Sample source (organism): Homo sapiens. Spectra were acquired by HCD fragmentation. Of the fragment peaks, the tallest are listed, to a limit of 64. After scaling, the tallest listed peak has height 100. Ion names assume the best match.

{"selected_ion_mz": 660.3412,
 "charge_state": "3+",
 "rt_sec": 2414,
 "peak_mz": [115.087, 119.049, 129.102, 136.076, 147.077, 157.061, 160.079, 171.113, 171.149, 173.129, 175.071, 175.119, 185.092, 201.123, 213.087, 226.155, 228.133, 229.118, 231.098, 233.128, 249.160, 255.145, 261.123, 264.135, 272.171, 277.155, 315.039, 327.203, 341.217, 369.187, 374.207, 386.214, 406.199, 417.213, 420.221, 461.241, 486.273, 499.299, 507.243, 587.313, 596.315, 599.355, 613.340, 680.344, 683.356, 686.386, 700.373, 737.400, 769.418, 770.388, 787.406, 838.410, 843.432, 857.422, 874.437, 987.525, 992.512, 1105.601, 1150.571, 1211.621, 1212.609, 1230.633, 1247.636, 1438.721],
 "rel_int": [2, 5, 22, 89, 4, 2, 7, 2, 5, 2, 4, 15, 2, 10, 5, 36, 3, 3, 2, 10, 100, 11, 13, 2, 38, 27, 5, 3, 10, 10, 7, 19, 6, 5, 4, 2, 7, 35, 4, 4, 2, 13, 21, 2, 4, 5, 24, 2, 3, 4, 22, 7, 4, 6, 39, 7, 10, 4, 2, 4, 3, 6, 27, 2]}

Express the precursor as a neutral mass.
The expression (m/z − 1.00728) × 3 evaluates to 1978.002 Da.

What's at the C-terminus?
R (arginine).

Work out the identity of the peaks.
175.119,y1 +R
272.171,y2 +P
386.214,y3 +N
499.299,y4 +L
613.340,y5 +N
700.373,y6 +S
787.406,y7 +S
874.437,y8 +S
987.525,y9 +I
1247.636,y11 +PY
277.155,b2 +YL
406.199,b3 +E
507.243,b4 +T
992.512,b8
1105.601,b9 +I
255.145,y2-NH3
369.187,y3-NH3
596.315,y5-NH3
843.432,y15-NH3(2+)
249.160,a2
147.077,SS-CO internal
157.061,SS-H2O internal
173.129,IS-CO internal
175.071,SS internal
201.123,IS internal
213.087,ET-H2O internal
226.155,PK internal
228.133,NL internal
231.098,ET internal
233.128,PY-CO internal
261.123,PY internal
327.203,TPK internal
374.207,PYI internal
461.241,PYIS internal
486.273,PKPY internal
599.355,PKPYI internal
686.386,PKPYIS internal
136.076,imm Y

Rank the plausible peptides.
YLETPKPYISSSNLNPR, very likely, 90%

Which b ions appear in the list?
b2, b3, b4, b8 and b9.

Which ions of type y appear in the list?
y1, y2, y3, y4, y5, y6, y7, y8, y9 and y11.

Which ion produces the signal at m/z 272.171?
The peak at m/z 272.171 comes from y2, that is, the last 2 residues (PR), charge 1+.